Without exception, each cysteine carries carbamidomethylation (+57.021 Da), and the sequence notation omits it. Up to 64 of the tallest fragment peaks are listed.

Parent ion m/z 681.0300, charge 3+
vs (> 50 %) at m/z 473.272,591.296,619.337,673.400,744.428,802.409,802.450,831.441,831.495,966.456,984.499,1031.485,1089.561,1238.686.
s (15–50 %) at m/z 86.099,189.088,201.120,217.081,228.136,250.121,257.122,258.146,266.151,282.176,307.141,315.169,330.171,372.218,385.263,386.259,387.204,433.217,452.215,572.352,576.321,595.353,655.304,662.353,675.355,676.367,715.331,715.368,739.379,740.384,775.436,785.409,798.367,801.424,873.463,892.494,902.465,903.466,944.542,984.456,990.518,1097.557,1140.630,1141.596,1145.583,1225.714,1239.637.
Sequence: LNSPTDSTPALLSATVTPQK (0.99)
Mods: none
Molecular formula: C88H149N23O32
Error: -2.8 ppm
Matched intensity: 29%
Bonds covered: 12 of 19
Organism: Homo sapiens
Neutral mass: 2040.068 Da
Ion assignments: 673.400 (y6+); 473.272 (y4+); 744.428 (y7+); 831.441 (y8+); 966.456 (b10-H2O+); 372.218 (y3+); 944.542 (y9+); 1097.557 (b11+); 572.352 (y5+); 86.099 (immonium L/I); 1225.714 (y12+); 258.146 (y2-NH3+); 798.367 (b8-H2O+); 315.169 (b3+); 228.136 (b2+); 715.331 (b7+); 984.456 (b10+); 675.355 (p-NH3+++)

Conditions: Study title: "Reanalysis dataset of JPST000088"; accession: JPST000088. The sample originates from Homo sapiens. Digestion was done with trypsin. Spectra from TripleTOF 5600.